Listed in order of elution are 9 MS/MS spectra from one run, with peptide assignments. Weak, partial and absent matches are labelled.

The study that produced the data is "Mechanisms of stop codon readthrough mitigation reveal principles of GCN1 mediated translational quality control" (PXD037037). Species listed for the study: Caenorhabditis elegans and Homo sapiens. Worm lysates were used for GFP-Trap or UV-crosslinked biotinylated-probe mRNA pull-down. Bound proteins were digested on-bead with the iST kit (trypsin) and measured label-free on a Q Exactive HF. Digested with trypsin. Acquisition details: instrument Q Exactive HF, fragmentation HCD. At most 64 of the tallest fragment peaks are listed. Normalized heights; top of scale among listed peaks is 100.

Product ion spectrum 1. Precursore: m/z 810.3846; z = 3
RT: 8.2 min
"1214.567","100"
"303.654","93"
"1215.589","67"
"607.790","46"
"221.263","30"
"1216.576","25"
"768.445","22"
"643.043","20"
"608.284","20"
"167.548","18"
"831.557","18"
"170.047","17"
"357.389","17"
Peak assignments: no ion series assigned
Hits: unknown

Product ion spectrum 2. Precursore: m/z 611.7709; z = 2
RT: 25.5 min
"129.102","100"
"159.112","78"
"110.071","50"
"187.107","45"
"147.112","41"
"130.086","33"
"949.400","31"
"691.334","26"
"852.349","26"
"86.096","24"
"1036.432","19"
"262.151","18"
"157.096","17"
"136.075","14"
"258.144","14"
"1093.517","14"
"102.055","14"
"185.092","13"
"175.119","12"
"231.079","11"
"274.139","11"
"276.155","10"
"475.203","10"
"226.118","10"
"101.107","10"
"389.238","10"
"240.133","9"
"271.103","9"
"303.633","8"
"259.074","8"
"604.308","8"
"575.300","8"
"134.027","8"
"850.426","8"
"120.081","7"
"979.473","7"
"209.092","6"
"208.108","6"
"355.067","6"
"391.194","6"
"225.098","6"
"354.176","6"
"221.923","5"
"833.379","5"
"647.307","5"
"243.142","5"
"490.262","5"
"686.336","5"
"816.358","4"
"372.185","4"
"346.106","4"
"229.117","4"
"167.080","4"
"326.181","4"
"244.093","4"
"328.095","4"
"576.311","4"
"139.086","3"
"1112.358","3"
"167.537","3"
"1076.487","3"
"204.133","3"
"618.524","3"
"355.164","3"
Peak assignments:
175.12 → y1+ +R
262.15 → y2+ +S
391.19 → y3+ +E
490.26 → y4+ +V
852.35 → y7+ +C[Carbamidomethyl]SN[Deamidated]
949.40 → y8+ +P
475.20 → y8++
1036.43 → y9+ +S
187.11 → b2+ +SV
274.14 → b3+ +S
159.11 → a2+
102.06 → Imm-E
Hits:
1. SVSPC[Carbamidomethyl]SN[Deamidated]VESR: 70%

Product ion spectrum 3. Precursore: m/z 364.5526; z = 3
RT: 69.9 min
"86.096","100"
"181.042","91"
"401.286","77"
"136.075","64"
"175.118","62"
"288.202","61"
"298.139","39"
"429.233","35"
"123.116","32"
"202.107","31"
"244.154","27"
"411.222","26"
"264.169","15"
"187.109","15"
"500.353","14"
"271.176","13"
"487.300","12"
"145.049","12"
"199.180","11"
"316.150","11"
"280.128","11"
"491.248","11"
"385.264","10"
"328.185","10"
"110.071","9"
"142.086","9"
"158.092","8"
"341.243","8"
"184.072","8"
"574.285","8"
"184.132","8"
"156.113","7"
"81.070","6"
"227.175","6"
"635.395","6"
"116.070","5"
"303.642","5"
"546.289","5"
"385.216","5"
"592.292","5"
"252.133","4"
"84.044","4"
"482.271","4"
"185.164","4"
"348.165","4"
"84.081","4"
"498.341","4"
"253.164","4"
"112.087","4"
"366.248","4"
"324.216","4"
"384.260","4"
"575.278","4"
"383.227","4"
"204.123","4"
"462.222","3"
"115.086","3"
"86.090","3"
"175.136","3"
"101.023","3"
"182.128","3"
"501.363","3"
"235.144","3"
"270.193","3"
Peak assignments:
175.12 → y1+ +R
288.20 → y2+ +L
401.29 → y3+ +L
500.35 → y4+ +V
316.15 → b2+ +EK[Carboxymethyl]
429.23 → b3+ +I
592.29 → b4+ +Y
158.09 → y1-NH3+
270.19 → y2-H2O+
271.18 → y2-NH3+
384.26 → y3-NH3+
298.14 → b2-H2O+
411.22 → b3-H2O+
574.29 → b4-H2O+
199.18 → internal LL-CO
227.18 → internal LL
84.04 → Imm-E-H2O
86.10 → Imm-L/I
112.09 → Imm-R-NH3
136.08 → Imm-Y
Hits:
1. EK[Carboxymethyl]IYVLLR: 75%

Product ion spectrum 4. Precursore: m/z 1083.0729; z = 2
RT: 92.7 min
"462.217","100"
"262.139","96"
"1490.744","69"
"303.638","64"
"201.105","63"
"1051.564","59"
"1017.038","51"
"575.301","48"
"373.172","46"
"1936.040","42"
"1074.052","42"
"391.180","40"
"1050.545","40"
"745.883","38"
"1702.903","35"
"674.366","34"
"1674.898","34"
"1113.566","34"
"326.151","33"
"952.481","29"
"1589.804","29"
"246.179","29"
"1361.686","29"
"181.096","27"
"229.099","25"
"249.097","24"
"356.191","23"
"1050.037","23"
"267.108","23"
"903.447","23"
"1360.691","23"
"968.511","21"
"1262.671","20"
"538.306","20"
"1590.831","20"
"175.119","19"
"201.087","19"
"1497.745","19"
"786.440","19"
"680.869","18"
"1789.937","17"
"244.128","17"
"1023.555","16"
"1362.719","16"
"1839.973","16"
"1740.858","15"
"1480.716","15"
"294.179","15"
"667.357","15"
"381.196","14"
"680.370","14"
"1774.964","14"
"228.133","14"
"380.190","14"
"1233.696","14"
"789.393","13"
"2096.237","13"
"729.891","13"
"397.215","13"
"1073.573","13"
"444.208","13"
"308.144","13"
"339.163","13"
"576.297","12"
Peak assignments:
262.14 → y2+ +DK
391.18 → y3+ +E
462.22 → y4+ +A
575.30 → y5+ +L
674.37 → y6+ +V
789.39 → y7+ +D
903.45 → y8+ +N
1113.57 → y10+ +PI
1936.04 → y17+
968.51 → y17++
1017.04 → y18++ +P
229.10 → b2+ +MP
326.15 → b3+ +P
538.31 → b5+ +VL
667.36 → b6+ +E
952.48 → b8+ +ER
1051.56 → b9+ +V
1490.74 → b13+
745.88 → b13++
1589.80 → b14+ +V
1702.90 → b15+ +L
244.13 → y2-H2O+
373.17 → y3-H2O+
444.21 → y4-H2O+
308.14 → b3-H2O+
201.11 → a2+
1023.56 → a9+
1073.57 → precursor-H2O++
1074.05 → precursor-NH3++
201.09 → internal AE
228.13 → internal IN
294.18 → internal PPV
Hits:
1. MPPVLEERVPINDVLAEDK via the M+1 peak: 99%

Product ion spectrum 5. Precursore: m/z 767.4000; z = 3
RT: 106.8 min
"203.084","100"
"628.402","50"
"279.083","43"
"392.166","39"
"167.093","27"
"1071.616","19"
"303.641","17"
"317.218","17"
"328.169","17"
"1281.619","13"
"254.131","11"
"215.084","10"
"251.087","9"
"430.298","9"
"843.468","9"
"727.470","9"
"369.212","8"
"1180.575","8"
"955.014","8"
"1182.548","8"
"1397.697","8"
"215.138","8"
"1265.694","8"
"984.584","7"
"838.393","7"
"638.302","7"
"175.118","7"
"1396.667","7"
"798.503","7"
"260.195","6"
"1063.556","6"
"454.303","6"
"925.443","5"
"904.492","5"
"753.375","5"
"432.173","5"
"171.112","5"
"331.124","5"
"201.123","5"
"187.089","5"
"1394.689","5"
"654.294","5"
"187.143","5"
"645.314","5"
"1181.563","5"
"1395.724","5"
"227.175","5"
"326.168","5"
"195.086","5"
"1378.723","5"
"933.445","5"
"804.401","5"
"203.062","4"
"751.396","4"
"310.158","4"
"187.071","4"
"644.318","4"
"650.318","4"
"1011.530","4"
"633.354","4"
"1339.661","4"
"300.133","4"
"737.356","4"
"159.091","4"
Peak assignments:
260.20 → y2+ +LK
317.22 → y3+ +G
430.30 → y4+ +L
628.40 → y6+ +PT
727.47 → y7+ +V
798.50 → y8+ +A
984.58 → y9+ +W
1071.62 → y10+ +S
1265.69 → y11+ +H[Carbamidomethyl]
633.35 → y11++
904.49 → y16++
955.01 → y17++ +T
279.08 → b2+ +M[Oxidation]M
392.17 → b3+ +I
215.08 → b2-CH4SO+
328.17 → b3-CH4SO+
251.09 → a2+
331.12 → internal SQD
369.21 → internal AVPT
432.17 → internal TSQD
159.09 → Imm-W
Hits:
1. M[Oxidation]MITSQDVLH[Carbamidomethyl]SWAVPTLGLK: 40%
2. MM[Oxidation]ITSQDVLH[Carbamidomethyl]SWAVPTLGLK: 30%

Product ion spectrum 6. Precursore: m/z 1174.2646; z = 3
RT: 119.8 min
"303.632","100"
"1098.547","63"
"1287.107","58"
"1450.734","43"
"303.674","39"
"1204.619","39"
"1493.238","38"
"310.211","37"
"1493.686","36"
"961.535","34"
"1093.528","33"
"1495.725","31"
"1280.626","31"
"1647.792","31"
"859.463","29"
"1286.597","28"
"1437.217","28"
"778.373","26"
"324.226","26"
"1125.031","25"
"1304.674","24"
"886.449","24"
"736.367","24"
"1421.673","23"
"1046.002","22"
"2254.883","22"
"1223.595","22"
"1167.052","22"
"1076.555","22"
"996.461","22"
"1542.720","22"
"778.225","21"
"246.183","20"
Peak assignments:
246.18 → y2+ +VK
961.54 → y8+
1076.56 → y9+ +D
1204.62 → y10+ +Q
1450.73 → y12+ +FV
886.45 → y15++ +PSH
1125.03 → y19++
1286.60 → y22++ +HSV
1542.72 → y27++
1647.79 → y29++ +PI
324.23 → b3+ +IIP
1280.63 → b23++
310.21 → internal PIV
1287.11 → y22++ isotope
Hits:
1. IIPIVN[Deamidated]GQIHSVC[Carbamidomethyl]SETPSHFVQDLLTMEQVK: 75%

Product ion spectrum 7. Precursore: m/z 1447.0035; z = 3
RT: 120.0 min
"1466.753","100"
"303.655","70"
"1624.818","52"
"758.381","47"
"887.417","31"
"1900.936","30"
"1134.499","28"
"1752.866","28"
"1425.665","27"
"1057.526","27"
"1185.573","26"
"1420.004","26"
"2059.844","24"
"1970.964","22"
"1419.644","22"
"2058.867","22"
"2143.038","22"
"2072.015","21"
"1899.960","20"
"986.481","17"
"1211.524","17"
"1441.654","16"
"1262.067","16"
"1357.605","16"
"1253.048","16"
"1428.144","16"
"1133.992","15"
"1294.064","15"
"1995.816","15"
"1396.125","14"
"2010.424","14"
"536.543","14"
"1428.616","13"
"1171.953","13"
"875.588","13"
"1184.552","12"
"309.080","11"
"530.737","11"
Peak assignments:
758.38 → y7+
887.42 → y8+ +E
986.48 → y9+ +V
1057.53 → y10+ +A
1185.57 → y11+ +Q
1466.75 → y14+ +PLA
1624.82 → y16+ +GT
1752.87 → y17+ +Q
1899.96 → y18+ +F
1970.96 → y19+ +A
2072.02 → y20+ +T
2143.04 → y21+ +A
2059.84 → b17+
1134.50 → b19++ +HA
1294.06 → b22++ +TAF
1211.52 → b21-H2O++
1428.14 → b25-H2O++
1428.62 → b25-NH3++
1425.67 → precursor-CH4SO+++
Hits:
1. EM[Oxidation]QENDASMR[Deamidated]DVVFNYLHATAFQGTPLAQAVEGPSENVR: 40%
2. EM[Oxidation]QENDASMRDVVFNYLHATAFQGTPLAQAVEGPSENVR via the M+1 peak: 30%
3. EM[Oxidation]QEN[Deamidated]DASMRDVVFNYLHATAFQGTPLAQAVEGPSENVR: 5%
4. EM[Oxidation]QENDASMRDVVFN[Deamidated]YLHATAFQGTPLAQAVEGPSENVR: 5%

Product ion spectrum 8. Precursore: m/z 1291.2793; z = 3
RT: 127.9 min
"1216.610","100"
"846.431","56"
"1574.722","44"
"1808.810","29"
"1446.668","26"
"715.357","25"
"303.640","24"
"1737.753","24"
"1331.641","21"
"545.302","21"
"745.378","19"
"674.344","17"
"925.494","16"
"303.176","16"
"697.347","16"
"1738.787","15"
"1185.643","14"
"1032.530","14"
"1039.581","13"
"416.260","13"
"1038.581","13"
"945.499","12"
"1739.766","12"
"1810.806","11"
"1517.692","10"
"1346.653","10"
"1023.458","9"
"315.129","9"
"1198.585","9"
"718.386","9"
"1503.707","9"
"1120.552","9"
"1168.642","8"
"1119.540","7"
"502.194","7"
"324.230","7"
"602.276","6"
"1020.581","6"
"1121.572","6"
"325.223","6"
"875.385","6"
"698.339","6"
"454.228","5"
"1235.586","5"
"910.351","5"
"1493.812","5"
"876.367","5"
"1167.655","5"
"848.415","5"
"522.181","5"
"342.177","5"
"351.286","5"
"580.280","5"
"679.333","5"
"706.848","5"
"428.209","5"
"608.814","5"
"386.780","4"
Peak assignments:
1032.53 → y9+
1119.54 → y10+ +S
1216.61 → y11+ +P
608.81 → y11++
1198.59 → y11-H2O+
1120.55 → y10+ isotope
Hits:
1. KTQQFFDEMADPDLLEESSSLLEPSEM[Oxidation]GRGTPLR via the M+2 peak: 55%

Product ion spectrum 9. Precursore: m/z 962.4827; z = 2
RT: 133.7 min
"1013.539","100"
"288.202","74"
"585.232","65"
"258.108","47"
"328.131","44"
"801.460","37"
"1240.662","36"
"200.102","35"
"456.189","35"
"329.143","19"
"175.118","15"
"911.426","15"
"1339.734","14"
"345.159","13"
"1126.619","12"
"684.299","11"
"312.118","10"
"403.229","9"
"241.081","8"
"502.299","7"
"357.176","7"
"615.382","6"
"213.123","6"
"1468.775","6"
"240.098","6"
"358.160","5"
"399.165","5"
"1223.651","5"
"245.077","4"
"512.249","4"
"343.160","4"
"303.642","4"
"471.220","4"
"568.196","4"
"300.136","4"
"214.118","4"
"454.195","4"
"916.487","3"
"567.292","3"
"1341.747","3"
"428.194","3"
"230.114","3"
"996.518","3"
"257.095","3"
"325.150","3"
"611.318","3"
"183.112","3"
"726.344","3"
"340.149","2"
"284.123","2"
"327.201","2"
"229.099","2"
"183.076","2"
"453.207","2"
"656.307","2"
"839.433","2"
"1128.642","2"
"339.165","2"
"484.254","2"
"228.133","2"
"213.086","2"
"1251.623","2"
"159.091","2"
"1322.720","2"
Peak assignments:
175.12 → y1+ +R
288.20 → y2+ +L
403.23 → y3+ +D
502.30 → y4+ +V
615.38 → y5+ +I
801.46 → y6+ +W
916.49 → y7+ +D
1013.54 → y8+ +P
1126.62 → y9+ +I
1240.66 → y10+ +N
1339.73 → y11+ +V
1468.78 → y12+ +E
257.10 → b2+ +C[Pyro-carbamidomethyl]L
328.13 → b3+ +A
456.19 → b4+ +Q
585.23 → b5+ +E
684.30 → b6+ +V
911.43 → b8+ +NI
996.52 → y8-NH3+
229.10 → a2+
300.14 → a3+
428.19 → a4+
656.31 → a6+
200.10 → internal AQ
213.09 → internal PD
214.12 → internal VN
228.13 → internal NI
230.11 → internal QE-CO
240.10 → internal QE-H2O
258.11 → internal QE
325.15 → internal EVN-H2O
327.20 → internal VNI
329.14 → internal AQE
339.17 → internal QEV-H2O
343.16 → internal EVN
357.18 → internal QEV
399.17 → internal PDW
471.22 → internal QEVN
512.25 → internal IPDW
611.32 → internal PDWIV
726.34 → internal PDWIVD
159.09 → Imm-W
Hits:
1. C[Pyro-carbamidomethyl]LAQEVNIPDWIVDLR: 75%